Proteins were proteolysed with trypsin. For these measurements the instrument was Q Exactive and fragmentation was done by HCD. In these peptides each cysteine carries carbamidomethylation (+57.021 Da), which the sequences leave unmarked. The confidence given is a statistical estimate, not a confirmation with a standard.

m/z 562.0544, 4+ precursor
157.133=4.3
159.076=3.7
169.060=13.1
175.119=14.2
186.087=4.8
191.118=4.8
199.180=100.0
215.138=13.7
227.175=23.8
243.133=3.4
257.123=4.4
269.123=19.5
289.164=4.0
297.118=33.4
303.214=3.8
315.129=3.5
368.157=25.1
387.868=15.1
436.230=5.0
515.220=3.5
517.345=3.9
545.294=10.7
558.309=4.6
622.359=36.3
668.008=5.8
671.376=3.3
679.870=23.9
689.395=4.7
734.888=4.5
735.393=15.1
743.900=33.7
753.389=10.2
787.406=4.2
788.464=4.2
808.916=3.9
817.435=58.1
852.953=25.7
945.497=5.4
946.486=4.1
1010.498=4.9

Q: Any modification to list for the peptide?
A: No.

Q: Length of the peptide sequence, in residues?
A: It has 21 residues.

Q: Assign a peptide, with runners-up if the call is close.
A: IIEGGAAFQDGRLEVGDRITK 99%

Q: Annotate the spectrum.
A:
199.180  a2
817.435  y14++
622.359  y11++
743.900  y13++
852.953  y15++
679.870  y12++
227.175  b2
735.393  y13-NH3++
215.138  int IT
545.294  y14+++
945.497  y18++
186.087  int GGA
689.395  y6
734.888  y13-H2O++
257.123  int GGAA
788.464  y7
517.345  y4
808.916  y14-NH3++
315.129  int EGGA
243.133  int IE
671.376  y6-H2O

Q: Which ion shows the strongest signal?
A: The ion at m/z 199.180 is a2, corresponding to the first 2 residues (II), charge 1+, minus CO.

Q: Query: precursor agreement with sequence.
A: Calculated m/z 562.0538 implies an error of +1.0 ppm.

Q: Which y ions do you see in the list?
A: y4, y6, y7, y11, y12, y13, y14, y15 and y18.